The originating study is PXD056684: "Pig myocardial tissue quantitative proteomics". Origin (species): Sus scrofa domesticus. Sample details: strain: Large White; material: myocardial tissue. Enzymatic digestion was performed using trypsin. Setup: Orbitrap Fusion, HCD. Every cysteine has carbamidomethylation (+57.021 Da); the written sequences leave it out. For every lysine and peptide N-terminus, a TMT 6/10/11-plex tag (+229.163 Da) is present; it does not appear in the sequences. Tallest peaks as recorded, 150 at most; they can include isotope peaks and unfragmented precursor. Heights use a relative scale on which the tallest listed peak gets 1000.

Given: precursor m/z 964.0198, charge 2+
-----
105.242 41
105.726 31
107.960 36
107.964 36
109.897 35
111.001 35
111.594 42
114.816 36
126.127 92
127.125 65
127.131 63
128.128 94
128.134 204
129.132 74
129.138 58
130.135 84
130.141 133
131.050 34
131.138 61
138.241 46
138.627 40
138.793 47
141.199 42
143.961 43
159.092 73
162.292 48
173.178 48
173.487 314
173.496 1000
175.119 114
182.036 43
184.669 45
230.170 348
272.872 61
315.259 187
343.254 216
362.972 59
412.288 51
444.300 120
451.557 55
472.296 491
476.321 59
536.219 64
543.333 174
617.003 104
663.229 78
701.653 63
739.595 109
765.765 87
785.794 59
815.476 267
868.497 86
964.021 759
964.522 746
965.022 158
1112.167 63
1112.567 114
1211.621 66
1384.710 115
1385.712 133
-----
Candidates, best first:
  LEAPVEEDVWEILR - 0.99
Modifications: only the fixed ones | Calculated monoisotopic mass: 1926.0301 Da | Precursor mass error: -2.6 ppm | Share of listed intensity explained: 63% | Bond coverage: 6 of 13 | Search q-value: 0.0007
Fragment assignments:
964.021,prec^2
964.522,prec^2 M+1
472.296,b(2)
230.170,tag ion
815.476,y(6)
343.254,b(1)
128.134,reporter
315.259,a(1)
543.333,b(3)
965.022,prec^2 M+2
1385.712,y(11) M+1
130.141,reporter
444.300,a(2)
1384.710,y(11)
175.119,y(1)
1112.567,b(8)
128.128,reporter
126.127,reporter
868.497,b(6)
130.135,reporter
129.132,reporter
159.092,immonium W
127.125,reporter
127.131,reporter
131.138,reporter
129.138,reporter